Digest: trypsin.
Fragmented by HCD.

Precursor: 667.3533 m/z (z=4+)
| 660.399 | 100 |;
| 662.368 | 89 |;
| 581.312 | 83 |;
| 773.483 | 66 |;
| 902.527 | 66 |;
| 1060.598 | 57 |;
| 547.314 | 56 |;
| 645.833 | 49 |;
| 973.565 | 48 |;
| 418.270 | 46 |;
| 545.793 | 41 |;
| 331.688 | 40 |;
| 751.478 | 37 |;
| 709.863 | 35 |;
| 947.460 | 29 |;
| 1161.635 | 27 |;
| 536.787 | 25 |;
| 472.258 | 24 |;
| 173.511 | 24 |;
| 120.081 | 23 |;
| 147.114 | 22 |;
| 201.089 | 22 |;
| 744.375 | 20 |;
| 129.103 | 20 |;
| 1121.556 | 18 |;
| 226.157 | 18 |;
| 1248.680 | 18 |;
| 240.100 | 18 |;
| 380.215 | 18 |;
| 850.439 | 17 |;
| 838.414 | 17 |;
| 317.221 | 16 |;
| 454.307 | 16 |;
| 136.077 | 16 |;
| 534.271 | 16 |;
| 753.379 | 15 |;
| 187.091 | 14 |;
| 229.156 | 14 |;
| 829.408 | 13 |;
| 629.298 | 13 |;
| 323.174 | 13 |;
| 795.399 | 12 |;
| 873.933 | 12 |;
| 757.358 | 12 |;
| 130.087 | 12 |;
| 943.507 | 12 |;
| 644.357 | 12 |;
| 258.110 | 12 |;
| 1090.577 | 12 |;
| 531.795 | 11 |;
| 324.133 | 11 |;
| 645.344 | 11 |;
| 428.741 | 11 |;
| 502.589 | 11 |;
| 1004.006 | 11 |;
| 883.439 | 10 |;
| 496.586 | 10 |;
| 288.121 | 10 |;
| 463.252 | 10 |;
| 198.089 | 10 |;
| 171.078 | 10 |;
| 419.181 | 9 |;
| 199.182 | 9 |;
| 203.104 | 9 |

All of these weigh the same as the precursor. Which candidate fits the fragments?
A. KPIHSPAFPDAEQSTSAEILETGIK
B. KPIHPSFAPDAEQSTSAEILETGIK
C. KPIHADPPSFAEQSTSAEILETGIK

C
Matching the b and y ions to the spectrum gives 21 for A, 21 for B and 26 for C.

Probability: 99%
Matched peaks:
m/z 120.081: immonium F
m/z 129.103: y1-H2O+
m/z 130.087: y1-NH3+
m/z 147.114: y1+
m/z 201.089: int. AE
m/z 226.157: b2+
m/z 240.100: int. EQ-H2O
m/z 258.110: int. EQ
m/z 288.121: int. SAE
m/z 317.221: y3+
m/z 323.174: b6-NH3++
m/z 324.133: int. HAD
m/z 331.688: b6++
m/z 380.215: b7++
m/z 418.270: y4+
m/z 428.741: b8++
m/z 463.252: b9-H2O++
m/z 472.258: b9++
m/z 502.589: b14+++
m/z 534.271: int. PIHAD
m/z 536.787: b10-H2O++
m/z 545.793: b10++
m/z 547.314: y5+
m/z 581.312: b11++
m/z 629.298: int. PPSFAE
m/z 644.357: b6-H2O+
m/z 645.344: b6-NH3+
m/z 645.833: b12++
m/z 660.399: y6+
m/z 662.368: b6+
m/z 709.863: b13++
m/z 744.375: b14-H2O++
m/z 753.379: b14++
m/z 773.483: y7+
m/z 838.414: b16-H2O++
m/z 873.933: b17-H2O++
m/z 902.527: y8+
m/z 943.507: b9+
m/z 947.460: b18++
m/z 973.565: y9+
m/z 1004.006: b19++
m/z 1060.598: y10+
m/z 1090.577: b10+
m/z 1248.680: y12+